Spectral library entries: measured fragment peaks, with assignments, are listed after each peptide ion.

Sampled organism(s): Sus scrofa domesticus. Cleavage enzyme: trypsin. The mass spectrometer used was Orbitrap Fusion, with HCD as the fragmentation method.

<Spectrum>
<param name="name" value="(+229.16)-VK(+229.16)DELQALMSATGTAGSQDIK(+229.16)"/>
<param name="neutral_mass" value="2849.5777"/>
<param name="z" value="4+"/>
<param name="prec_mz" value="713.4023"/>
<mzs>120.081 173.492 230.170 242.113 248.181 376.276 401.265 433.297 447.313 465.786 473.328 489.360 522.329 564.337 586.358 604.386 618.377 621.367 621.876 629.362 663.405 664.420 676.607 678.418 683.605 715.418 732.445 743.938 750.409 778.449 787.451 807.940 813.967 814.468 819.475 864.489 871.969 876.497 988.535 989.036</mzs>
<intensities>17 19 45 12 20 94 14 20 12 9 21 47 9 13 49 36 16 9 100 9 8 13 9 92 11 10 12 31 10 28 21 20 12 16 8 12 21 24 11 15</intensities>
<annotation>"" "" "whole tag" "" "" "y1" "b3^2" "" "" "b4^2" "" "y2" "b5^2" "" "b6^2" "y3" "" "" "b7^2" "" "" "" "" "b8^2" "" "y4-17" "y4" "b9^2" "" "b10-18^2" "b10^2" "" "b11-18^2" "b11-18^2 iso1" "y5" "b12-18^2" "" "y6" "" ""</annotation>
</Spectrum>
Est. probability: 0.99

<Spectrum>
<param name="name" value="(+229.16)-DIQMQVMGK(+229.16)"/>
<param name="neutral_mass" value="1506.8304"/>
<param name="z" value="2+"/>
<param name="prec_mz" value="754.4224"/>
<mzs>110.071 120.081 136.076 173.149 173.492 175.119 175.156 176.159 186.153 188.159 230.170 248.181 273.212 345.197 365.238 376.276 430.285 433.297 458.281 472.297 558.346 564.337 586.340 663.405 717.382 722.886 722.942 734.097 745.913 791.462 817.440 845.437 922.504 923.507 944.504 1050.557 1075.549 1349.705 1350.711 1353.718</mzs>
<intensities>23 5 5 6 38 15 5 6 7 8 100 63 11 36 5 35 9 23 18 5 6 21 22 11 11 9 35 8 7 9 6 23 6 6 15 5 6 5 12 9</intensities>
<annotation>"" "" "" "" "" "" "" "" "" "" "whole tag" "" "" "b1" "" "y1" "a2" "y2" "b2" "" "a3" "y3" "b3" "y4" "b4" "" "" "" "p-17^2" "y5" "a5" "b5" "y6" "y6 iso1" "b6" "y7" "b7" "" "" ""</annotation>
</Spectrum>
Est. probability: 0.99